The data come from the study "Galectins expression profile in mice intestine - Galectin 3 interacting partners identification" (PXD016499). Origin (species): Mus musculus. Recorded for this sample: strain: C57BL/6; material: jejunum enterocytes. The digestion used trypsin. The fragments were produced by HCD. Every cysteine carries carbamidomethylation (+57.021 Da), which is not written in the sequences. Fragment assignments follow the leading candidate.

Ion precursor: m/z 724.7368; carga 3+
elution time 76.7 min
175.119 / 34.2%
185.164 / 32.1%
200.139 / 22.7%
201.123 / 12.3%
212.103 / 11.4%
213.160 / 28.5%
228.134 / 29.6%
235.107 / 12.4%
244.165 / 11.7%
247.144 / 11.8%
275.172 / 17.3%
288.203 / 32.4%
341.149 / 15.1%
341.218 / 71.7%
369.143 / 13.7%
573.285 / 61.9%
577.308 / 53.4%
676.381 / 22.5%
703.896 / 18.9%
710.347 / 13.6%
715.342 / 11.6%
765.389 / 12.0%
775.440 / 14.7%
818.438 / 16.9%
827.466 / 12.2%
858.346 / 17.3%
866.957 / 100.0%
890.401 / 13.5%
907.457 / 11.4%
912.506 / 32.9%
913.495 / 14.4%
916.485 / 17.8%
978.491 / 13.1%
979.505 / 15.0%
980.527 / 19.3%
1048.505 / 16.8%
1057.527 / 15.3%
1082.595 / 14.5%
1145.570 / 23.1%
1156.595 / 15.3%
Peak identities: 175.12 y1, 577.31 y5, 676.38 y6, 775.44 y7, 912.51 y8, 1082.60 y10, 703.90 y14 2+, 818.44 y16 2+, 866.96 y17 2+, 916.49 y18 2+, 980.53 y19 2+, 213.16 b2, 341.22 b3, 185.16 a2, 200.14 int. VQ-CO, 212.10 int. PN, 228.13 int. VQ, 235.11 int. FS
Candidate sequences:
* LVQVPNDGGPLGIHVVPFSAR [0.99]
Elemental formula: C99H158N28O27; Precursor error: +1.6 ppm; Explained intensity: 59%; Bonds covered: 11 of 20; Protein: Partitioning defective 3 homolog (Pard3, Q99NH2); Position in protein: 274-294; Order taken from the database: L1-V2, N6-D7, G8-L11, G12-I13, P17-A20